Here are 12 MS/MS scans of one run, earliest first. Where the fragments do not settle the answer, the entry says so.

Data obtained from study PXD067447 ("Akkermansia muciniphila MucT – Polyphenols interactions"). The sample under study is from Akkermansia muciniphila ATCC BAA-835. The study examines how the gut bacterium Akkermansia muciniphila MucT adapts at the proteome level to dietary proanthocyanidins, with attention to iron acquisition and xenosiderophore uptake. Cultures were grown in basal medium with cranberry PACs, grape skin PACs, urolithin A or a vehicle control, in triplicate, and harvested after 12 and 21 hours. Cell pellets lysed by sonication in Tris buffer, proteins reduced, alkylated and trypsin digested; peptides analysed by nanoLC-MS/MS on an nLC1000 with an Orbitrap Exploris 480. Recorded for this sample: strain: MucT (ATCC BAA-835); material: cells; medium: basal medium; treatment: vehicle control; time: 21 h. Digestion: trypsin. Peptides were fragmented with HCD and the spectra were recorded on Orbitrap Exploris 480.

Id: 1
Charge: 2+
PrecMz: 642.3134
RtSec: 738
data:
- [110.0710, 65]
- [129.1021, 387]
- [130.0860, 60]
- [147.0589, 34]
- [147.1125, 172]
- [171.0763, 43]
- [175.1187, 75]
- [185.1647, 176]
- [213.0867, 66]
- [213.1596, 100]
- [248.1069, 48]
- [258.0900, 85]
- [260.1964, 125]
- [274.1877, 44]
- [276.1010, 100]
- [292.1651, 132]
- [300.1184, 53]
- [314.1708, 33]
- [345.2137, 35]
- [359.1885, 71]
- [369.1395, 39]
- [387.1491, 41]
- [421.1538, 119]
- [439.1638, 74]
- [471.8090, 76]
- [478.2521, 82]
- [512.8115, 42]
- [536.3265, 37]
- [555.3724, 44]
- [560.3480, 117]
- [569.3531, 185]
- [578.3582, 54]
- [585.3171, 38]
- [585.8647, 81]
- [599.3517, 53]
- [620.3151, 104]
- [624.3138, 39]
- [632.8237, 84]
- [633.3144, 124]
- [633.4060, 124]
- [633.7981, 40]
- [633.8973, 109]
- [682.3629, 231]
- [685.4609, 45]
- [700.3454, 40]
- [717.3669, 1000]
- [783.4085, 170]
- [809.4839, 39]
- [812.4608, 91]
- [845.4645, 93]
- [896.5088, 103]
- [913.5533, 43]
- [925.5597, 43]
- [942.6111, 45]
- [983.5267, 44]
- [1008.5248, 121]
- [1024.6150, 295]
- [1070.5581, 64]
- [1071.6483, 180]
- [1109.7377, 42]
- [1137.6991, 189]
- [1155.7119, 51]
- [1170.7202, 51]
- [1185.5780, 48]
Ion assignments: 147.0589 -> a1; 175.1187 -> y1; 248.1069 -> a2; 258.0900 -> b2-18; 276.1010 -> b2; 359.1885 -> y6^2; 421.1538 -> b3-18; 439.1638 -> b3; 620.3151 -> y5; 633.7981 -> precursor-17^2; 700.3454 -> y6-17; 717.3669 -> y6; 845.4645 -> y7; 1008.5248 -> y8
Possible identities:
1. C[+71.0371]TYKPPYQGR [70%]

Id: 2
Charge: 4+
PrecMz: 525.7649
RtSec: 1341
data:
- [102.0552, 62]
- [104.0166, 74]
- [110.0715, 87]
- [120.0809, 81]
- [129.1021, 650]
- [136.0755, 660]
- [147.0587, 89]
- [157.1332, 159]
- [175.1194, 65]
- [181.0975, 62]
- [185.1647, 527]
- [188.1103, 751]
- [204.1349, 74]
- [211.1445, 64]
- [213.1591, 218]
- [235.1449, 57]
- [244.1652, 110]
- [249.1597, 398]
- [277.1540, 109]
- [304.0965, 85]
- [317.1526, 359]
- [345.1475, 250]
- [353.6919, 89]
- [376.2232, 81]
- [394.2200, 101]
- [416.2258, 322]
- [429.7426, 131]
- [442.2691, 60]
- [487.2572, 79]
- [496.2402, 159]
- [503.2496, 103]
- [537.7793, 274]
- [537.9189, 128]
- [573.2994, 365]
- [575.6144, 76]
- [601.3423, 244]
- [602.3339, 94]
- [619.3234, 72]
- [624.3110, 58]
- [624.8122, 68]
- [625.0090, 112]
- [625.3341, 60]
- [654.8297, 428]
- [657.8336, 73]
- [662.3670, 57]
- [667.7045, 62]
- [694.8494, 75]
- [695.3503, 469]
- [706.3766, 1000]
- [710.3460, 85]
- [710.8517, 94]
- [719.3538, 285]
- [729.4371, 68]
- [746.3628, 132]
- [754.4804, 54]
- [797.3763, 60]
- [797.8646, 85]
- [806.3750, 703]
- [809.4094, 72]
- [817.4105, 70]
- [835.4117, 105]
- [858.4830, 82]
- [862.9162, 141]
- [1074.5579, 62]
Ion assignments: 102.0552 -> imm(E); 136.0755 -> imm(Y); 175.1194 -> y1; 185.1647 -> a2; 213.1591 -> b2; 249.1597 -> internal-IY-28; 277.1540 -> internal-IY; 304.0965 -> internal-C[+71.0371]E; 376.2232 -> b3; 416.2258 -> y4; 429.7426 -> y8^2; 487.2572 -> y9^2; 537.7793 -> y10^2; 537.9189 -> y14^3; 573.2994 -> y11^2; 575.6144 -> y15^3; 601.3423 -> y6; 654.8297 -> y12^2; 710.3460 -> y13-18^2; 710.8517 -> y13-18^2 iso1; 719.3538 -> y13^2; 729.4371 -> y7; 797.3763 -> y14-18^2; 797.8646 -> y14-17^2; 806.3750 -> y14^2; 858.4830 -> y8; 862.9162 -> y15^2; 1074.5579 -> y10
Possible identities:
1. VIYLC[+71.0371]EYATDEKGKPSGR [90%]
Mods: propionamide on C5
Bond coverage: 13 of 17
Protein: Putative ATP/GTP-binding protein (Amuc_0066, B2ULC2)
Residues the ladder does not order: V1-I2, G13-K14, P15-G17

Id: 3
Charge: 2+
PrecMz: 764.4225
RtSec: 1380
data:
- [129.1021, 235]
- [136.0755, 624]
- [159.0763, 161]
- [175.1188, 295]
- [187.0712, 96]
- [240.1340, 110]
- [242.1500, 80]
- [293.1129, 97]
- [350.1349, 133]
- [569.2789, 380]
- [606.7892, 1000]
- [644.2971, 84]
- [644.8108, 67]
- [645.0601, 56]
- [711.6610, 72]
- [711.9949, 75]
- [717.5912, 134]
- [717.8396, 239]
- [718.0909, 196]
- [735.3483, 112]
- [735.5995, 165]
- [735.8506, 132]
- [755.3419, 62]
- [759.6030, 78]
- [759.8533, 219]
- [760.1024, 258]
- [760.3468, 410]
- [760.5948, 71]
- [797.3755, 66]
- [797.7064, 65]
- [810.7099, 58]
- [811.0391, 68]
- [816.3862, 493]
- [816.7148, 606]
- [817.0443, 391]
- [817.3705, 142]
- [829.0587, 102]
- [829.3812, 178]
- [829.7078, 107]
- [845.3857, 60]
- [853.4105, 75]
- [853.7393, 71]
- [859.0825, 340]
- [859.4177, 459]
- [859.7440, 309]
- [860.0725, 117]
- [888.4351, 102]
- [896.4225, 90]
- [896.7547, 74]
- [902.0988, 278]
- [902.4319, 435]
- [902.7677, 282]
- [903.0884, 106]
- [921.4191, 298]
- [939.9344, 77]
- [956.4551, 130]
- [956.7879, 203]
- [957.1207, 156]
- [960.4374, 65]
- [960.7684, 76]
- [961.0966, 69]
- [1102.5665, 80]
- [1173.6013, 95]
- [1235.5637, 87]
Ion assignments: 175.1188 -> y1; 242.1500 -> b3; 760.3468 -> y7; 888.4351 -> y8; 1102.5665 -> y10; 1173.6013 -> y11
Possible identities:
1. GLAIATLKPEC[+71.0371]GGAR [30%]
2. GLALATLKPEC[+71.0371]GGAR [5%]
The I/L forms fit the peaks equally well.

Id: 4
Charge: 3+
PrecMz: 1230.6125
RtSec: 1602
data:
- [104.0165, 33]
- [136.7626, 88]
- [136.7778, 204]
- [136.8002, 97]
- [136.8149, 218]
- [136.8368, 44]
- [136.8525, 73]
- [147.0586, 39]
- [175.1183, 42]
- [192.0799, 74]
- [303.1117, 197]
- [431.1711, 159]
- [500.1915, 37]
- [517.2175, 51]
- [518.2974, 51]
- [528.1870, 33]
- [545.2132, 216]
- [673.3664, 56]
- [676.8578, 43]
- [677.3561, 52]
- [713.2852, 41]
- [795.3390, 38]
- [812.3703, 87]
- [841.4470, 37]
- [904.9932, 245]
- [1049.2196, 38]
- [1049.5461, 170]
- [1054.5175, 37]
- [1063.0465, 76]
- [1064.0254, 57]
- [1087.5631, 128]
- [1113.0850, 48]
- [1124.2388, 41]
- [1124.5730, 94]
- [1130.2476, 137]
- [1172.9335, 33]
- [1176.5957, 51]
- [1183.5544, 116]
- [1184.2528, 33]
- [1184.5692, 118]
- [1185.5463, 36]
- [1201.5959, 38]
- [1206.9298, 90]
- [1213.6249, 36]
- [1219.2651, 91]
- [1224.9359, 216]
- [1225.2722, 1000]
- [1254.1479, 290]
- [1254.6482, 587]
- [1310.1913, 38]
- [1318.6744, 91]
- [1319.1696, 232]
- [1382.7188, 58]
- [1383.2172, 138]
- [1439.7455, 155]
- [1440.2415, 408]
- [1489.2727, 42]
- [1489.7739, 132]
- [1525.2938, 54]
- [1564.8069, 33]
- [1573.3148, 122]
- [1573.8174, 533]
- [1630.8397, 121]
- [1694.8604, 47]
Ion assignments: 147.0586 -> a1; 175.1183 -> y1; 303.1117 -> b2; 431.1711 -> b3; 517.2175 -> a4; 528.1870 -> b4-17; 545.2132 -> b4; 673.3664 -> y7; 676.8578 -> y13^2; 677.3561 -> y13^2 iso1; 795.3390 -> b7-17; 812.3703 -> b7; 904.9932 -> y17^2; 1054.5175 -> b9; 1063.0465 -> y20^2; 1183.5544 -> b10; 1224.9359 -> precursor-17^3; 1254.1479 -> y23^2; 1254.6482 -> y23^2 iso1; 1318.6744 -> y24^2; 1319.1696 -> y24^2 iso1; 1382.7188 -> y25^2; 1383.2172 -> y25^2 iso1; 1439.7455 -> y26^2; 1440.2415 -> y26^2 iso1; 1489.2727 -> y27^2; 1489.7739 -> y27^2 iso1; 1564.8069 -> y29-17^2; 1573.3148 -> y29^2
Possible identities:
1. C[+71.0371]QQNPAVNKEPWVSNDKSQLGGFVYRPGVSSAR [40%]

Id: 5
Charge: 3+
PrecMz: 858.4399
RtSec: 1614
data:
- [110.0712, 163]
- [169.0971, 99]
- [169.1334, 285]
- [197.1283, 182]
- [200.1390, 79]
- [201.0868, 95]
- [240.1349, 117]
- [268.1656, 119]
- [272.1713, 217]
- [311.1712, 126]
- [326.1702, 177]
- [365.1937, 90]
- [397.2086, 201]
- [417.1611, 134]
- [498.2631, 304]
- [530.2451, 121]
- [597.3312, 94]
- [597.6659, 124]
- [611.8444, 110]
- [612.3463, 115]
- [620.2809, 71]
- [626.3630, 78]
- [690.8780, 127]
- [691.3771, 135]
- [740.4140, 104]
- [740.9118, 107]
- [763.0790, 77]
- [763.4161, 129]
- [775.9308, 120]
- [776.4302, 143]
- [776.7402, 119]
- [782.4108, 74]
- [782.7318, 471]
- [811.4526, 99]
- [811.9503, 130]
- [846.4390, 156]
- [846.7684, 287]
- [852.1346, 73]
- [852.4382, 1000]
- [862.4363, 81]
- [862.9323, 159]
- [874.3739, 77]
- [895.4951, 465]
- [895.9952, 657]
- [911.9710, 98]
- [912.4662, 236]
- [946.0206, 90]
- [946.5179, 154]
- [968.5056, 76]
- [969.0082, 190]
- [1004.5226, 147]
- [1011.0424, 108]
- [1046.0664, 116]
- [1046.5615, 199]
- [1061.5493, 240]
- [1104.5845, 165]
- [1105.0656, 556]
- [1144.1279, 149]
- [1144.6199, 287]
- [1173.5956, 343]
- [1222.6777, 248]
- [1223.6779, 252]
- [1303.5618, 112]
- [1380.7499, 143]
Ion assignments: 110.0712 -> imm(H); 200.1390 -> a2; 365.1937 -> b3; 620.2809 -> b6-17; 782.7318 -> y23^3; 852.4382 -> precursor-18^3; 862.9323 -> y17^2; 912.4662 -> y18^2; 969.0082 -> y19^2; 1004.5226 -> y20^2; 1061.5493 -> y21^2; 1105.0656 -> y22^2; 1173.5956 -> y23^2
Possible identities:
1. QVHSNAIVFGGTDRTLGIGAGQ[+0.9840]MSR [65%]
2. QVHSN[+0.9840]AIVFGGTDRTLGIGAGQMSR [10%]

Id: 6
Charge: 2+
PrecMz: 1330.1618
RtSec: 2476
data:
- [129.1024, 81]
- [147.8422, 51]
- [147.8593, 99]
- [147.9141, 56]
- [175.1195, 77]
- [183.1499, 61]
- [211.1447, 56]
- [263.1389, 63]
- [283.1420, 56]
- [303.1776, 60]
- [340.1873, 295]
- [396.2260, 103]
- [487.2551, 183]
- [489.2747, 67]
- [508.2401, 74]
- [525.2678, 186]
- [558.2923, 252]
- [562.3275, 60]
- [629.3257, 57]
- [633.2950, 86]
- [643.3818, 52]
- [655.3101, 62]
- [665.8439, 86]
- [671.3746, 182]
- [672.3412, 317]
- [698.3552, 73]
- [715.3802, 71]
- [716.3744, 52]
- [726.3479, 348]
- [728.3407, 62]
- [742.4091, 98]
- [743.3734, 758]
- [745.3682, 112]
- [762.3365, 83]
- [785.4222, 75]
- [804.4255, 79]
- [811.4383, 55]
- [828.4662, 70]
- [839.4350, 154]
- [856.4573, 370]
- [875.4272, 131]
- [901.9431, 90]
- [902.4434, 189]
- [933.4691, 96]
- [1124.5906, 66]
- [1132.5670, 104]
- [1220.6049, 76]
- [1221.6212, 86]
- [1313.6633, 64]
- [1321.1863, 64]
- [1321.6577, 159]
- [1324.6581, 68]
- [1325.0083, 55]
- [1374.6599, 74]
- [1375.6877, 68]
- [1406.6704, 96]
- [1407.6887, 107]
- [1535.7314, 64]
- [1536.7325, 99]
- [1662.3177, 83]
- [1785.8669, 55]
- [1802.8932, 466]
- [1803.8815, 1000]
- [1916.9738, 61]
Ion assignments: none made
Possible identities: unknown

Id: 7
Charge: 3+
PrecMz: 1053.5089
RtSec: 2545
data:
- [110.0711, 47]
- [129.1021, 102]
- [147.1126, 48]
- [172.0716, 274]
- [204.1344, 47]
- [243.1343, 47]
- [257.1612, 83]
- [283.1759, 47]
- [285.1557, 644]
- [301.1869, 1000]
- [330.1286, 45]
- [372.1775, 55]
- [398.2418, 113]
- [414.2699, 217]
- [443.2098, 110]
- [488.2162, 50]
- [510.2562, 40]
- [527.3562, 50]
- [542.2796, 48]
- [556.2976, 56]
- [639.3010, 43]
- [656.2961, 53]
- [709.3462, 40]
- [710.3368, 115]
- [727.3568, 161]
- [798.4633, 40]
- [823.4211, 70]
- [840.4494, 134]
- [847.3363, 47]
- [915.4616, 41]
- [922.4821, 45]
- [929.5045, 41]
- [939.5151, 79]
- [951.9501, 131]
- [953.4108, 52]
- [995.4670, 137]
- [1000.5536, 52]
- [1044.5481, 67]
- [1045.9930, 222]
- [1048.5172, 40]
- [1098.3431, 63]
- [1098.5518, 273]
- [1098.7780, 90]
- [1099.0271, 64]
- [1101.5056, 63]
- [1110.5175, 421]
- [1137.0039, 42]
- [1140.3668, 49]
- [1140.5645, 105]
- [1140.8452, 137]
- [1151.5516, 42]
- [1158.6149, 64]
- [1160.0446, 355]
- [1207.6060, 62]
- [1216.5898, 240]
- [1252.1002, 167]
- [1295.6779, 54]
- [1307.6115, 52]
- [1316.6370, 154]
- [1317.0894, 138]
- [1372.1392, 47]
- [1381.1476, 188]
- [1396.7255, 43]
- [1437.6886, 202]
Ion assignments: 110.0711 -> imm(H); 129.1021 -> y1-18; 147.1126 -> y1; 172.0716 -> b2; 204.1344 -> y2; 243.1343 -> internal-IE; 257.1612 -> a3; 283.1759 -> y3-18; 285.1557 -> b3; 301.1869 -> y3; 330.1286 -> internal-EEA; 372.1775 -> internal-IEE; 398.2418 -> b4; 414.2699 -> y4; 510.2562 -> b5-17; 527.3562 -> y5; 639.3010 -> b6-17; 709.3462 -> b7-18; 710.3368 -> b7-17; 727.3568 -> b7; 798.4633 -> y8; 823.4211 -> b8-17; 840.4494 -> b8; 922.4821 -> b9-17; 929.5045 -> y9; 939.5151 -> b9; 951.9501 -> y19^2; 995.4670 -> y20^2; 1000.5536 -> y10; 1045.9930 -> y21^2; 1101.5056 -> y22-18^2; 1110.5175 -> y22^2; 1158.6149 -> y12; 1160.0446 -> y23^2; 1216.5898 -> y24^2; 1252.1002 -> y25^2; 1295.6779 -> y13; 1307.6115 -> y26-18^2; 1316.6370 -> y26^2; 1372.1392 -> y27-18^2; 1381.1476 -> y27^2; 1396.7255 -> y14; 1437.6886 -> y28^2
Possible identities:
1. NGIIEEALVETSGC[+71.0371]SGMTHSAAMAAEILPGK [70%]

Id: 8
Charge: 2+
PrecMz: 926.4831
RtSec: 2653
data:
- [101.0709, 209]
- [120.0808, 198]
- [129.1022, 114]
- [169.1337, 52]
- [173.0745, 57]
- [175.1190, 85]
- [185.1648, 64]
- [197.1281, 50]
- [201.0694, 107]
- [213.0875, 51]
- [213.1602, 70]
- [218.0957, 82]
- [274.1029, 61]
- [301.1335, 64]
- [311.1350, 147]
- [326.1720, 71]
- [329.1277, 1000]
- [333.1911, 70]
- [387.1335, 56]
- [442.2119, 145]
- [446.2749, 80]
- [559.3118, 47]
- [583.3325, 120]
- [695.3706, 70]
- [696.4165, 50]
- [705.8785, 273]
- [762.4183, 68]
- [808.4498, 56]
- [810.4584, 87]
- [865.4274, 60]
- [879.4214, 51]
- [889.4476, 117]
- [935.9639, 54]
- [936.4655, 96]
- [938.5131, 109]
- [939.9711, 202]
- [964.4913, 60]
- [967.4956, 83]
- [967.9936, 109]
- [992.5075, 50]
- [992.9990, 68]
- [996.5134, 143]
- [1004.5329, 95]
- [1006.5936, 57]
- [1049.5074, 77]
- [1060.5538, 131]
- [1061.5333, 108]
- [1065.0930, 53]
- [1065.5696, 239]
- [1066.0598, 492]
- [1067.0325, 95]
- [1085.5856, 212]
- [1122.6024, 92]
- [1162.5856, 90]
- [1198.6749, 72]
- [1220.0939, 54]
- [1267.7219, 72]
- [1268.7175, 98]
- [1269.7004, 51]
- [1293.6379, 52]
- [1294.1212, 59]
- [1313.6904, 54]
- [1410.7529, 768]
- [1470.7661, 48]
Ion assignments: 101.0709 -> imm(Q); 120.0808 -> imm(F); 173.0745 -> a2; 175.1190 -> y1; 201.0694 -> b2; 213.0875 -> internal-PD; 301.1335 -> a3; 326.1720 -> internal-LPD; 329.1277 -> b3; 333.1911 -> y3; 442.2119 -> b4; 446.2749 -> y4; 583.3325 -> y5; 696.4165 -> y6; 705.8785 -> y12^2; 762.4183 -> y13^2; 810.4584 -> y7; 938.5131 -> y8; 1085.5856 -> y9; 1198.6749 -> y10; 1313.6904 -> y11; 1410.7529 -> y12
Possible identities:
1. [+26.0157]-CAQLPDIFQNIHLASR [85%]
Mods: an acetaldehyde adduct on the N-terminus
Bond coverage: 13 of 15
Protein: Saccharopine dehydrogenase (Amuc_0148, B2ULU8)
Residues the ladder does not order: C1-A2, A14-S15

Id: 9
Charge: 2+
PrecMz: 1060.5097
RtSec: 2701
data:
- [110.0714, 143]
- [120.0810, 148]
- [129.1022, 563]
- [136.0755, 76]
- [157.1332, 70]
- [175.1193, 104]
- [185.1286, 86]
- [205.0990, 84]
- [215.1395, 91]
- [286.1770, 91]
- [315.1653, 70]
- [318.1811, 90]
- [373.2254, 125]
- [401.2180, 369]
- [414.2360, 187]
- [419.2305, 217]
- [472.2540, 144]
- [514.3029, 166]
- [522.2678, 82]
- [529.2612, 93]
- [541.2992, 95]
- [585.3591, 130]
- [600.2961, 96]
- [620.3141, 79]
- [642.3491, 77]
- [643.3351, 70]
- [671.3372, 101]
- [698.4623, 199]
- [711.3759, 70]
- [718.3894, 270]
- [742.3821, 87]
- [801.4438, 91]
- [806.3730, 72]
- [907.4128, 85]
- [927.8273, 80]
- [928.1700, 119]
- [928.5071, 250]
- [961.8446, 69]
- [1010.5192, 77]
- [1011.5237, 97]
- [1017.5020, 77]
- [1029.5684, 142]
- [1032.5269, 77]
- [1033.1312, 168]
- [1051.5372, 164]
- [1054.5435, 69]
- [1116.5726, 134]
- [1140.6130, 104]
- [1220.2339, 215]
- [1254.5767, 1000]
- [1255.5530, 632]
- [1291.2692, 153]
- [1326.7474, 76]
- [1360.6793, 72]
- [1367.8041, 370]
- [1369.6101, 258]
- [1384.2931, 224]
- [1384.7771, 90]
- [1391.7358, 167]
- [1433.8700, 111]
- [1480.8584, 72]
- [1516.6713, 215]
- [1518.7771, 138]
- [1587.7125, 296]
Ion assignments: 120.0810 -> imm(F); 136.0755 -> imm(Y); 175.1193 -> y1; 205.0990 -> b2; 286.1770 -> internal-TIA; 318.1811 -> b3; 401.2180 -> b4-18; 419.2305 -> b4; 514.3029 -> b5-18; 620.3141 -> y6; 806.3730 -> y8; 907.4128 -> y9; 1254.5767 -> y12; 1369.6101 -> y13; 1516.6713 -> y14; 1587.7125 -> y15
Possible identities:
1. GFLTIAFDPSYTGESGGFPR via the M+1 peak [99%]
Mods: none
Bond coverage: 11 of 19
Protein: Peptidase S15 (Amuc_1801, B2UN08)
Residues the ladder does not order: G1-F2, P9-Y11, G13-E14, S15-P19

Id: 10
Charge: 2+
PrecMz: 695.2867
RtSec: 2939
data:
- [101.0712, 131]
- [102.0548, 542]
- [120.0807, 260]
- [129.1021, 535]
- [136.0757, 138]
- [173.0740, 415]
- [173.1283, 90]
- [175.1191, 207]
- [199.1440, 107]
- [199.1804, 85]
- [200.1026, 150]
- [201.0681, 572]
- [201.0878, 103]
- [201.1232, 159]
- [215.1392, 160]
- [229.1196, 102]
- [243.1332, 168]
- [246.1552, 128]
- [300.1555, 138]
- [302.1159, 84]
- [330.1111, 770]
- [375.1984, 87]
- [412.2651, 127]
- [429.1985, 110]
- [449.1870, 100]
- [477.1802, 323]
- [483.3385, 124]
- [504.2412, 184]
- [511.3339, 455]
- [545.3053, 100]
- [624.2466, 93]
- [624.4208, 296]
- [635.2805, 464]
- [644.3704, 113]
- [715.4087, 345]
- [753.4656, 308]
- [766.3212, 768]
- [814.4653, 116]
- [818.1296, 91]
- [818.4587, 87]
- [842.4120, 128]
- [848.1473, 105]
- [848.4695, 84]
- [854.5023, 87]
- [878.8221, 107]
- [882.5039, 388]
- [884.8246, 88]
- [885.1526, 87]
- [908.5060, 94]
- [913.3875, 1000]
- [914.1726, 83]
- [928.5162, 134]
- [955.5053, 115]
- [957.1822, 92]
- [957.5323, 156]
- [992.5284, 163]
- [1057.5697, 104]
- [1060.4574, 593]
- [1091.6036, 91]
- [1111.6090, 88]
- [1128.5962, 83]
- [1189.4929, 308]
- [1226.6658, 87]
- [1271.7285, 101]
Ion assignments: 102.0548 -> imm(E); 120.0807 -> imm(F); 173.0740 -> a2; 175.1191 -> y1; 201.0681 -> b2; 201.0878 -> internal-AE; 246.1552 -> y2; 302.1159 -> a3; 330.1111 -> b3; 375.1984 -> y3; 449.1870 -> a4; 477.1802 -> b4; 504.2412 -> y4; 624.2466 -> b5; 635.2805 -> y5; 766.3212 -> y6; 913.3875 -> y7; 1060.4574 -> y8; 1189.4929 -> y9
Possible identities:
1. [+26.0157]-CAEFFMMEEAR [85%]
Mods: an acetaldehyde adduct on the N-terminus
Bond coverage: 9 of 10
Protein: Uncharacterized protein (Amuc_1129, B2UR70)
Residues the ladder does not order: C1-A2

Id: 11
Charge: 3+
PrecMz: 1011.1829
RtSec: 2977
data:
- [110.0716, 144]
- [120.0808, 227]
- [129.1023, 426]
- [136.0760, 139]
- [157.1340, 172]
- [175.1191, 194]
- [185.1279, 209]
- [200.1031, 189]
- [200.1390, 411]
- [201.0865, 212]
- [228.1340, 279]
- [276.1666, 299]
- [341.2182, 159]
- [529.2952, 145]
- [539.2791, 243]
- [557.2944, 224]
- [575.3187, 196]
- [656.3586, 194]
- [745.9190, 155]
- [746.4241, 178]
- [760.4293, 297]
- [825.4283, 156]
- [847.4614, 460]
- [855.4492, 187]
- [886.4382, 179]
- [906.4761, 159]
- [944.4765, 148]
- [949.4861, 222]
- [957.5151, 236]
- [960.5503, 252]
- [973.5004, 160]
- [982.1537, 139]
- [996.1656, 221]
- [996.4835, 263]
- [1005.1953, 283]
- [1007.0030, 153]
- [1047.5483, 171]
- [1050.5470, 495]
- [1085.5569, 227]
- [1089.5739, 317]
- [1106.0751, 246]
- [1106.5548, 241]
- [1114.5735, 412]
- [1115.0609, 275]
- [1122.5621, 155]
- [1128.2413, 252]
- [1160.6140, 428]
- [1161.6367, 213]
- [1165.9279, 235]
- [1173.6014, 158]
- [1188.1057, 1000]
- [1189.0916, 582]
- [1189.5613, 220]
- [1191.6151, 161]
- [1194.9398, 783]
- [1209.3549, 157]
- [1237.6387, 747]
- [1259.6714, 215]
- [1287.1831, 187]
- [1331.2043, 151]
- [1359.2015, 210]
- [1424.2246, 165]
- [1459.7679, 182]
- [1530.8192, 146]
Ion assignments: 110.0716 -> imm(H); 120.0808 -> imm(F); 157.1340 -> a2; 175.1191 -> y1; 185.1279 -> b2; 200.1390 -> internal-KA; 201.0865 -> internal-AE; 276.1666 -> y2; 529.2952 -> a6; 539.2791 -> b6-18; 557.2944 -> b6; 575.3187 -> y5; 656.3586 -> b7; 760.4293 -> y7; 847.4614 -> y8; 886.4382 -> b17^2; 949.4861 -> y27^3; 957.5151 -> y18^2; 960.5503 -> y9; 1005.1953 -> precursor-17^3; 1050.5470 -> y20^2; 1089.5739 -> y10; 1106.0751 -> y21-17^2; 1114.5735 -> y21^2; 1160.6140 -> y11; 1188.1057 -> y22^2; 1237.6387 -> y23^2; 1259.6714 -> y12; 1287.1831 -> y24^2; 1359.2015 -> y26^2; 1459.7679 -> y14; 1530.8192 -> y15
Possible identities:
1. LAEGSVVFQGEHFVAAEVAELSGKAVETR via the M+1 peak [90%]
Mods: none
Bond coverage: 19 of 28
Protein: Helicase ATP-dependent domain protein (Amuc_1633, B2UM09)
Residues the ladder does not order: L1-A2, G4-S5, G10-E11, H12-V14, A16-E17, G23-K24, A25-E27

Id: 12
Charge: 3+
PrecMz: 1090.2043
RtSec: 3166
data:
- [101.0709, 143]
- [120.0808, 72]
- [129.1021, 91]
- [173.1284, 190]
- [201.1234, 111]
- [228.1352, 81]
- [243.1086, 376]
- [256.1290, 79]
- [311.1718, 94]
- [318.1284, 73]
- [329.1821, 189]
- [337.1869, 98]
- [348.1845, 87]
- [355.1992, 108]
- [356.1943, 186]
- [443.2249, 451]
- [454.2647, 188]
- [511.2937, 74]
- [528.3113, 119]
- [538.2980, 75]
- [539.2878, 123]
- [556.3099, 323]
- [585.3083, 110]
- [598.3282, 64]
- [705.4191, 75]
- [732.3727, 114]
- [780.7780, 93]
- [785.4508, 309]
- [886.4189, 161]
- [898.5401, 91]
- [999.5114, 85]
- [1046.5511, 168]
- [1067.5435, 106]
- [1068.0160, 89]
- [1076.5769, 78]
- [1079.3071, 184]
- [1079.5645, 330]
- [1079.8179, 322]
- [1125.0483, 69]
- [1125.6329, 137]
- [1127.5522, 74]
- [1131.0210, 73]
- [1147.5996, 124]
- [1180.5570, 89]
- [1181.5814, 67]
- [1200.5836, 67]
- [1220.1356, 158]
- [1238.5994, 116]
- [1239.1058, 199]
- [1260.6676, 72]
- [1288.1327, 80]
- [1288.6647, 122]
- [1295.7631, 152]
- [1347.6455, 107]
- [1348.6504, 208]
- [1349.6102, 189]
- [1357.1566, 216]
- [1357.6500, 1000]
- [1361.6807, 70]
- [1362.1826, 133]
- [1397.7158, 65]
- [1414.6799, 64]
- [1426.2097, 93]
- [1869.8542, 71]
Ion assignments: 101.0709 -> imm(Q); 120.0808 -> imm(F); 129.1021 -> y1-18; 173.1284 -> a2; 201.1234 -> b2; 256.1290 -> internal-PAS; 311.1718 -> b3-18; 329.1821 -> b3; 348.1845 -> y3; 355.1992 -> internal-PASV; 356.1943 -> internal-QNI; 443.2249 -> b4; 454.2647 -> internal-PASVV; 528.3113 -> a5; 538.2980 -> b5-18; 539.2878 -> b5-17; 556.3099 -> b5; 585.3083 -> internal-PASVVM; 598.3282 -> y5; 886.4189 -> y7; 999.5114 -> y8; 1127.5522 -> y9; 1347.6455 -> y11; 1357.1566 -> y24^2
Possible identities:
1. TVQNIPASVVMFIDSSTMGYQIC[+71.0371]NHINSK [40%]